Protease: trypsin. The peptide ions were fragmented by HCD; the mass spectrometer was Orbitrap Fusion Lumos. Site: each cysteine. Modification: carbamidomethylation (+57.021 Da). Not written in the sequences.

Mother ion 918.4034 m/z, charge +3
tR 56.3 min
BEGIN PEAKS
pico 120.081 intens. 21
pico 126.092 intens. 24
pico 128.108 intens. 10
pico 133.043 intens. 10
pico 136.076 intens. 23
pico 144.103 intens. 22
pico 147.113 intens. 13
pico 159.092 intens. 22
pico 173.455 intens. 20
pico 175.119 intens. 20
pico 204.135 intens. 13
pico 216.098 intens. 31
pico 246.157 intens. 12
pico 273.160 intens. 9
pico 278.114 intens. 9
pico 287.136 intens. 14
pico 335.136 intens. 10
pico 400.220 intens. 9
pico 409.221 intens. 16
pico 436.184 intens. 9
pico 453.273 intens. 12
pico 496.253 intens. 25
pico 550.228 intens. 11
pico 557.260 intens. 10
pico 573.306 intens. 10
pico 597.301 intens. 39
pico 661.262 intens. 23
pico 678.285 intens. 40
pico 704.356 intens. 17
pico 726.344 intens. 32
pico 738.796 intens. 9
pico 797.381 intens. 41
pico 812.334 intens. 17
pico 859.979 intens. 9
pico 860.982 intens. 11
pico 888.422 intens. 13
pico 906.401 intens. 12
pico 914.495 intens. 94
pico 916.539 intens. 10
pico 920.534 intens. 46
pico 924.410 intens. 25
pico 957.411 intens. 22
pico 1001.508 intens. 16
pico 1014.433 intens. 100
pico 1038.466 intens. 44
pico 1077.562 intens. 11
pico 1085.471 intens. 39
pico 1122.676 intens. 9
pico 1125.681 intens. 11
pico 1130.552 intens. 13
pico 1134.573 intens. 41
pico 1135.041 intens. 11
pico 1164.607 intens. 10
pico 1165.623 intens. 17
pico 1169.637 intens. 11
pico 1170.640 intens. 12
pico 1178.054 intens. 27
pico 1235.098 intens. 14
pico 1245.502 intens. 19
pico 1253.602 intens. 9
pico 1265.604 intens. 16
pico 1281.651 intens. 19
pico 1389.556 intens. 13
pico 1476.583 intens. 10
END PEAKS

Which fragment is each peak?
175.119 [y1 +R]; 246.157 [y2 +A]; 409.221 [y3 +Y]; 496.253 [y4 +S]; 597.301 [y5 +T]; 726.344 [y6 +E]; 797.381 [y7 +A]; 957.411 [y8 +C]; 1014.433 [y9 +G]; 1085.471 [y10 +A]; 1245.502 [y11 +C]; 1389.556 [y13 +GS]; 1476.583 [y14 +S]; 738.796 [y14^2+]; 812.334 [y15^2+ +F]; 1038.466 [y19^2+]; 436.184 [b4]; 550.228 [b5 +N]; 678.285 [b6 +Q]; 888.422 [b8 +PL]; 1001.508 [b9 +L]; 1130.552 [b10 +E]; 661.262 [b6-NH3]; 216.098 [SQ internal]; 278.114 [YN internal]; 453.273 [PLLE internal]; 120.081 [immonium F]; 133.043 [immonium C(cam)]; 136.076 [immonium Y]

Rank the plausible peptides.
GSQYNQPLLEFSGSCAGCAETSYAR (firm)

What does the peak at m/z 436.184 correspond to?
m/z 436.184 = b4; the first 4 residues (GSQY), charge 1+.

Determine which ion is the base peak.
m/z 1014.433 is assigned as y9, that is, the last 9 residues (GCAETSYAR), charge 1+.

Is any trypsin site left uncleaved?
There are none.

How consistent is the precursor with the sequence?
The m/z calculates to 918.4025, so the error is +1.0 ppm.